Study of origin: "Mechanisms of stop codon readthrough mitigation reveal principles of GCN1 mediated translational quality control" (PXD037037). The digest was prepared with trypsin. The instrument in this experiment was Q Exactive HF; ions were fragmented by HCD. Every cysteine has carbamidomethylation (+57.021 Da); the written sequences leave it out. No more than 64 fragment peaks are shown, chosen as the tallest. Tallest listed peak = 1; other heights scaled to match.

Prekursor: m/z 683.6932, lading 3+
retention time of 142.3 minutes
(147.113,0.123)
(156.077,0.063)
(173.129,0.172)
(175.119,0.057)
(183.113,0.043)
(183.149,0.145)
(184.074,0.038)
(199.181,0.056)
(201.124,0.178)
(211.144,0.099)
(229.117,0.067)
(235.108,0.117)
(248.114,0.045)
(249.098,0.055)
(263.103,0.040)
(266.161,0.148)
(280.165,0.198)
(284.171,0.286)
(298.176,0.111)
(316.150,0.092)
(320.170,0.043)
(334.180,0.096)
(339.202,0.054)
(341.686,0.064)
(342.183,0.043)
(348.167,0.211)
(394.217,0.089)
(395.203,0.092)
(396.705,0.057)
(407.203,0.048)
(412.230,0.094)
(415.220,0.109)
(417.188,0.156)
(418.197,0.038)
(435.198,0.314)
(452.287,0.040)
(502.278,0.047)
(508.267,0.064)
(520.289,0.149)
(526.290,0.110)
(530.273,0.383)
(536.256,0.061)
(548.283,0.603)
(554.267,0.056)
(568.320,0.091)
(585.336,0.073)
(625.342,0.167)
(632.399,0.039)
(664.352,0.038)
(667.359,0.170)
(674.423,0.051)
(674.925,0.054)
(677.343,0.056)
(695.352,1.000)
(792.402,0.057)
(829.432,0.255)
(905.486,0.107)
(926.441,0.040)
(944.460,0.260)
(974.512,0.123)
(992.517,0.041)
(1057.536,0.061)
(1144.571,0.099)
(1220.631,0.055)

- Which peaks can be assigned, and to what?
  m/z 147.113: y1
m/z 173.129: internal-SL-28
m/z 183.113: a2
m/z 183.149: internal-PL-28
m/z 201.124: internal-SL
m/z 211.144: internal-PL
m/z 229.117: internal-LD
m/z 235.108: internal-DF-28
m/z 263.103: internal-DF
m/z 266.161: y2-18
m/z 280.165: internal-PLS-18
m/z 284.171: y2
m/z 298.176: internal-PLS
m/z 316.150: internal-SLD
m/z 320.170: a3
m/z 341.686: y7^2+
m/z 348.167: b3
m/z 394.217: y3-18
m/z 395.203: y3-17
m/z 396.705: b7^2+
m/z 407.203: a4
m/z 412.230: y3
m/z 415.220: y8^2+
m/z 417.188: b4-18
m/z 435.198: b4
m/z 520.289: a5
m/z 526.290: internal-PLSLD
m/z 530.273: b5-18
m/z 548.283: b5
m/z 568.320: y5
m/z 625.342: y6
m/z 667.359: a6
m/z 677.343: b6-18
m/z 695.352: b6
m/z 792.402: b7
m/z 829.432: y8
m/z 905.486: b8
m/z 926.441: y9-18
m/z 944.460: y9
m/z 974.512: b9-18
m/z 992.517: b9
m/z 1057.536: y10
m/z 1144.571: y11
m/z 1220.631: b11

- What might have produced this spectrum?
    [Gln->pyro-Glu]-QVHSLFPLSLDFGGGVQHK (near certain, 99%)

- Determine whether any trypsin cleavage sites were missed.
  Zero.